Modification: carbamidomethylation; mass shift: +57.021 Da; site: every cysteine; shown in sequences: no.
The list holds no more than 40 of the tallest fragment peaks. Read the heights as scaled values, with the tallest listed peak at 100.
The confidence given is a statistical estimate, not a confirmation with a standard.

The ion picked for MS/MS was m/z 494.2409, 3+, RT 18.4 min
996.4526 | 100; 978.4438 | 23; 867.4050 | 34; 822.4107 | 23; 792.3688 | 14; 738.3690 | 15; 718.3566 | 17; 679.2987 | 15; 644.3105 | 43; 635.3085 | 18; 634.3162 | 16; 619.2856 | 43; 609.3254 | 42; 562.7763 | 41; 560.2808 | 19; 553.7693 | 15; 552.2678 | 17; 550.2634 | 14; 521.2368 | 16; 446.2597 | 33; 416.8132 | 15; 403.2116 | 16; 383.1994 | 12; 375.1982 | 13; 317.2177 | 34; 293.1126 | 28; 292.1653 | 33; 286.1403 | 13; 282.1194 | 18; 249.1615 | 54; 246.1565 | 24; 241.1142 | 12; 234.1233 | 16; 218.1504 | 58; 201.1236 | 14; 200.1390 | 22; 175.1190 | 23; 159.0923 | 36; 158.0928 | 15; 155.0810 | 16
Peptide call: NKYDIEVSENNR
Match probability: 0.90
Molecular formula: C61H97N19O24; Error: +3.7 ppm; Backbone bonds with an ion: 6 of 11; Neutral mass: 1479.701 Da; Residues whose order the peaks leave open: N1-D4, S8-E9
Peak annotations:
996.4526 | 100 (?); 978.4438 | 23 (?); 867.4050 | 34 (?); 822.4107 | 23 (?); 792.3688 | 14 (?); 738.3690 | 15 (?); 718.3566 | 17 (y6); 679.2987 | 15 (?); 644.3105 | 43 (?); 635.3085 | 18 (?); 634.3162 | 16 (b5); 619.2856 | 43 (y5); 609.3254 | 42 (?); 562.7763 | 41 (?); 560.2808 | 19 (?); 553.7693 | 15 (?); 552.2678 | 17 (?); 550.2634 | 14 (?); 521.2368 | 16 (b4); 446.2597 | 33 (?); 416.8132 | 15 (?); 403.2116 | 16 (y3); 383.1994 | 12 (?); 375.1982 | 13 (?); 317.2177 | 34 (?); 293.1126 | 28 (?); 292.1653 | 33 (?); 286.1403 | 13 (?); 282.1194 | 18 (?); 249.1615 | 54 (?); 246.1565 | 24 (?); 241.1142 | 12 (?); 234.1233 | 16 (?); 218.1504 | 58 (?); 201.1236 | 14 (?); 200.1390 | 22 (?); 175.1190 | 23 (y1); 159.0923 | 36 (?); 158.0928 | 15 (y1-NH3); 155.0810 | 16 (?)

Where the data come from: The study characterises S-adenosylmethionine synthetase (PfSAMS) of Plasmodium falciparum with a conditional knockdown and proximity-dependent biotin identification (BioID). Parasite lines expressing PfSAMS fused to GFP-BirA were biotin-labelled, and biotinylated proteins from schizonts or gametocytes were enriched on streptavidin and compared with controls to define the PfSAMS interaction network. Conditions of this sample: organism: Plasmodium falciparum; strain: NF54; extract: streptavidin pull-down of biotinylated proteins; method: nanoLC-MS/MS Orbitrap Exploris 480 DDA positive mode. Proteolytic enzyme: trypsin. Fragmentation method: HCD.